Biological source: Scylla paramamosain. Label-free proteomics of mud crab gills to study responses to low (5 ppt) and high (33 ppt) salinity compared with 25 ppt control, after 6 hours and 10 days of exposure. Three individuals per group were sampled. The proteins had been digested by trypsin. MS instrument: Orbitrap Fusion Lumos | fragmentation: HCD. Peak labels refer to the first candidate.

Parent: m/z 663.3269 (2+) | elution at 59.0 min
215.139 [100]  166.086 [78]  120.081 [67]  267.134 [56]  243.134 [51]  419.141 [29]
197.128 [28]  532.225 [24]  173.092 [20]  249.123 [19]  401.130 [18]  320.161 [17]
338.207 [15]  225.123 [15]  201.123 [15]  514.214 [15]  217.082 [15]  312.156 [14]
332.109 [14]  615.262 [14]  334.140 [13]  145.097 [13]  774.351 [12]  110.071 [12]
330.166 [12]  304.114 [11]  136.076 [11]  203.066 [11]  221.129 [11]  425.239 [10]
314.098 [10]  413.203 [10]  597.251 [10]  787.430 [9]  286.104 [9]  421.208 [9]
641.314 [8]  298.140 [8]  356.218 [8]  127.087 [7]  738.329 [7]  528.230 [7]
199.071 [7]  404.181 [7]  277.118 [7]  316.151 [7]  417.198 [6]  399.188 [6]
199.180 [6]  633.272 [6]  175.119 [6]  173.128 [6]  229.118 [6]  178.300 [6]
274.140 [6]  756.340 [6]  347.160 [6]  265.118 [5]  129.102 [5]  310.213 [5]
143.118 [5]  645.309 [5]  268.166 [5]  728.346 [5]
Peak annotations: y1 = 166.086 | y2 = 267.134 | b2 = 243.134 | b3 = 356.218 | b7 = 774.351 | y2-H2O = 249.123 | y3-H2O = 320.161 | y4-H2O = 421.208 | b2-H2O = 225.123 | b3-H2O = 338.207 | b4-H2O = 425.239 | b6-H2O = 641.314 | b7-H2O = 756.340 | a2 = 215.139 | int(TA-CO) = 145.097 | int(TA) = 173.092 | int(LS-CO) = 173.128 | int(DT-H2O) = 199.071 | int(LS) = 201.123 | int(SD) = 203.066 | int(DT) = 217.082 | int(DL) = 229.118 | int(TAT) = 274.140 | int(SDT-H2O) = 286.104 | int(LSD-H2O) = 298.140 | int(SDT) = 304.114 | int(TDL-H2O) = 312.156 | int(DTD-H2O) = 314.098 | int(LSD) = 316.151 | int(TDL) = 330.166 | int(DTD) = 332.109 | int(LSDT) = 417.198 | int(SDTD) = 419.141 | immonium F = 120.081
Possible identities:
- ELLSDTDLTATF: fairly high
Chemical formula: C58H92N12O23 | Calculated mass: 1324.6398 Da | Explained intensity: 71% | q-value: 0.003 | Residues whose order the peaks leave open: E1-L2, S4-D7, L8-A10